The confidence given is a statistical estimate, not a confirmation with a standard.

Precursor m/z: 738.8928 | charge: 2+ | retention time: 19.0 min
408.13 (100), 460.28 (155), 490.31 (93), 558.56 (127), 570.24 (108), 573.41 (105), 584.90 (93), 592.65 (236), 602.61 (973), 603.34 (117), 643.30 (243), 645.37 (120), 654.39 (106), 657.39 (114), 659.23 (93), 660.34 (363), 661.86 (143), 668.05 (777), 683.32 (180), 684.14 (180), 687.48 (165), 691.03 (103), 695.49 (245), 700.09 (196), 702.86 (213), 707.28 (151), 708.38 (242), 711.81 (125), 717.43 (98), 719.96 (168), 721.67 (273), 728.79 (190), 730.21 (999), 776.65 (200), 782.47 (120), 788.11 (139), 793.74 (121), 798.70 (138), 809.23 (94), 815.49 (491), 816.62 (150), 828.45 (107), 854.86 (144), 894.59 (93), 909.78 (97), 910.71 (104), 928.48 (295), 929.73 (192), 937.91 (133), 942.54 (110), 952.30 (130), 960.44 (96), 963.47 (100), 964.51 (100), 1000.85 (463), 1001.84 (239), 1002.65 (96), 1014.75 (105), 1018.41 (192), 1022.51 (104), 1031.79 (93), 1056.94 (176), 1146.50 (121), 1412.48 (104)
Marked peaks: y4+ 460.28 | y5+ +L 573.41 | y7+ +NQ 815.49 | y8+ +L 928.48 | y10++ +FQ 602.61 | y11++ +D 660.34 | b6-NH3+ 645.37 | precursor-H2O++ 730.21 | y7+ isotope 816.62
Top hit: GTDFQLNQLQGKK, probability 99%
Molecular formula: C64H105N19O21
Explained intensity: 29%

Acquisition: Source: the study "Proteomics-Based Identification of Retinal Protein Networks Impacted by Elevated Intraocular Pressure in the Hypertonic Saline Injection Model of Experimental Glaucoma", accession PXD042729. Source organism: Rattus norvegicus. Sample details: strain: Brown Norway; material: retina. Digestion of the proteins employed trypsin. Run on LTQ Orbitrap Velos. The fragment scans are low resolution (about ±0.5 m/z).